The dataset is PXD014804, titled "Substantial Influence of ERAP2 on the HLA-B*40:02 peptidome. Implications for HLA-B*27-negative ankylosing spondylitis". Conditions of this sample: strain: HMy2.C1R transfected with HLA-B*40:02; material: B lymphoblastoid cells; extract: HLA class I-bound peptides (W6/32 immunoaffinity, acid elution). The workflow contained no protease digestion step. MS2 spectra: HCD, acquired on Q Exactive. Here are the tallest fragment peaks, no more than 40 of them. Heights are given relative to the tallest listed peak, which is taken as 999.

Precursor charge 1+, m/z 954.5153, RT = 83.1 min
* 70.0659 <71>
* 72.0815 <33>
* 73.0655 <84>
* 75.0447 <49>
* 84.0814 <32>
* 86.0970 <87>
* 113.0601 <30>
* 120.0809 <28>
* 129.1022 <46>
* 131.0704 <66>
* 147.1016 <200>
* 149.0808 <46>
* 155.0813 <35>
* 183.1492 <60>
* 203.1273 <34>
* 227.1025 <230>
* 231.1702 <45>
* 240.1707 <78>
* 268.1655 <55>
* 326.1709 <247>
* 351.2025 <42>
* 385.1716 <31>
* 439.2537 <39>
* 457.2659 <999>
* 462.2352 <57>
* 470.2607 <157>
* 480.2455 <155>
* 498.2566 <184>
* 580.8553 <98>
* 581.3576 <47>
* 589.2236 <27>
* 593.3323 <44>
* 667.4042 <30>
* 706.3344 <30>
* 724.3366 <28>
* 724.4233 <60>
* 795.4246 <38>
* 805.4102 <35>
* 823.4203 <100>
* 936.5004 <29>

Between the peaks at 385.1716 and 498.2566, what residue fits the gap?
Subtraction gives 113.0850, which matches the residue mass of leucine or isoleucine (L/I) (113.0841).

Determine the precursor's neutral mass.
A neutral mass of 953.508 Da follows from (m/z − 1.00728) × 1.

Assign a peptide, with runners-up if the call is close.
TEGPIPEVL
Probability: 99%
Other candidates: none close

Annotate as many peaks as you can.
70.0659: immonium P
72.0815: immonium V
86.0970: immonium L/I
155.0813: int(GP)
227.1025: int(PE)
231.1702: y2
268.1655: int(GPI)
326.1709: int(PEV)
385.1716: b4
439.2537: y4-H2O
457.2659: y4
470.2607: a5
480.2455: b5-H2O
498.2566: b5
667.4042: y6
706.3344: b7-H2O
724.4233: y7
795.4246: a8
805.4102: b8-H2O
823.4203: b8
936.5004: precursor-H2O

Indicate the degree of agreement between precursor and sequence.
The m/z should be 954.5142 in theory, so the error is +1.1 ppm.

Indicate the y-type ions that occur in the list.
y2, y4, y6 and y7.

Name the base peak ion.
m/z 457.2659 = y4; the last 4 residues (PEVL), charge 1+.

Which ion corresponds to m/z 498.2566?
Peak m/z 498.2566 -> b5: the first 5 residues (TEGPI), charge 1+.